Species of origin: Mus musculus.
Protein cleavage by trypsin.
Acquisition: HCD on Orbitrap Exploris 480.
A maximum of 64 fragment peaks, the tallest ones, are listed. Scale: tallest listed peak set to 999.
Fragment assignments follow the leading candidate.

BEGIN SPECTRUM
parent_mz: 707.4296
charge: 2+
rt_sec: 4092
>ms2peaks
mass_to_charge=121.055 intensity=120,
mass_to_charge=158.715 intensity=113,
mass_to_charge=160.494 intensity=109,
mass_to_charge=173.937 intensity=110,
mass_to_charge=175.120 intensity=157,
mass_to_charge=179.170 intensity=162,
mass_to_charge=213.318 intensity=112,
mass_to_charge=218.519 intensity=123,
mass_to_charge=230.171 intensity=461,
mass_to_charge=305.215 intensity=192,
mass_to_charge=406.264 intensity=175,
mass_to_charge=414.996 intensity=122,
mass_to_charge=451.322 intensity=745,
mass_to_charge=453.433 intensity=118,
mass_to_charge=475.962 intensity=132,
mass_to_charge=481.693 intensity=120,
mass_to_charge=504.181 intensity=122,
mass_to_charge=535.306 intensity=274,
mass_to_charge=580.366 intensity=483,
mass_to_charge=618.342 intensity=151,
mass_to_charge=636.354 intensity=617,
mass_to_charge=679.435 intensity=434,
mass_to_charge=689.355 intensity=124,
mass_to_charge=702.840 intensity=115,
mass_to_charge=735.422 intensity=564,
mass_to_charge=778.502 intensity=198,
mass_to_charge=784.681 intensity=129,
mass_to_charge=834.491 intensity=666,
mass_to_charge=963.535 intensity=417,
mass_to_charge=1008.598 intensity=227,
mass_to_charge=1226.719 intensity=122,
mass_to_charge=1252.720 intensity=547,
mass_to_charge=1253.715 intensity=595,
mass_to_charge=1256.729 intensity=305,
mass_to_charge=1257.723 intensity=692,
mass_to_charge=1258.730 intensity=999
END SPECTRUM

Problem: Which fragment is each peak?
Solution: y1+ +K(+304.21) at 451.322 | y2+ +E at 580.366 | y3+ +V at 679.435 | y4+ +V at 778.502 | y6+ +ET at 1008.598 | b1+ +(+304.21)-T at 406.264 | b2+ +E at 535.306 | b3+ +T at 636.354 | b4+ +V at 735.422 | b5+ +V at 834.491 | b6+ +E at 963.535 | b3-H2O+ at 618.342 | whole tag at 305.215

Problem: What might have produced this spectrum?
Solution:
* (+304.21)-TETVVEK(+304.21) (near certain, 99%)

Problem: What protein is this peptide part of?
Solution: Plexin-B1 (Plxnb1, Q8CJH3), residues 1663 to 1669.